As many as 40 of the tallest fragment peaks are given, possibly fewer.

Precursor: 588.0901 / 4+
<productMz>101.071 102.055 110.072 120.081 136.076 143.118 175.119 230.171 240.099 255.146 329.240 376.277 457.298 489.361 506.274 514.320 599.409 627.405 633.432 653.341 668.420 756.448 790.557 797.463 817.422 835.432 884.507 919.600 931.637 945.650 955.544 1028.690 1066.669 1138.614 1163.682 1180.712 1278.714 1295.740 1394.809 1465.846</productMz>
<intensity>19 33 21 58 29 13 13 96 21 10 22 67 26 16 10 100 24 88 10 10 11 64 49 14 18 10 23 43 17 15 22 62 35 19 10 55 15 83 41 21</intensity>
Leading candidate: (+229.16)-VQGLEQAVDNFEGK(+229.16)K(+229.16)
Match probability: 99%
Could also be: none found
Calculated mass: 2348.3308 Da
Error: +0.2 ppm
Intensity explained: 77%
Bonds covered: 13 of 14
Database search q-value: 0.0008
From protein: BAG family molecular chaperone regulator 3 (BAG3, O95817)
Order taken from the database: G13-K14
What each peak is: y1 (376.277) | y3 (790.557) | y4 (919.600) | y5 (1066.669) | y6 (1180.712) | y7 (1295.740) | y8 (1394.809) | y9 (1465.846) | y10++ (797.463) | b1 (329.240) | b2 (457.298) | b3 (514.320) | b4 (627.405) | b5 (756.448) | b6 (884.507) | b7 (955.544) | y6-NH3 (1163.682) | y7-NH3 (1278.714) | a4 (599.409) | imm Q (101.071) | imm E (102.055) | imm F (120.081) | cleaved tag (230.171)

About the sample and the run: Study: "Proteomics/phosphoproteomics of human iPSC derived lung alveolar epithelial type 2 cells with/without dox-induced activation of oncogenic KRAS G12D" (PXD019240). Material from Homo sapiens was analysed. Conditions of this sample: strain: iPSC line with NKX2-1 GFP and SFTPC tdTomato reporters; material: iPSC-derived alveolar epithelial type 2 cells; genotype: doxycycline-inducible KRAS G12D in AAVS1; extract: whole proteome; tmt mix: doxycycline vs vehicle. The enzyme used for digestion was trypsin. Instrument = Q Exactive HF-X. Note that fragments of known charge are reported as if singly charged.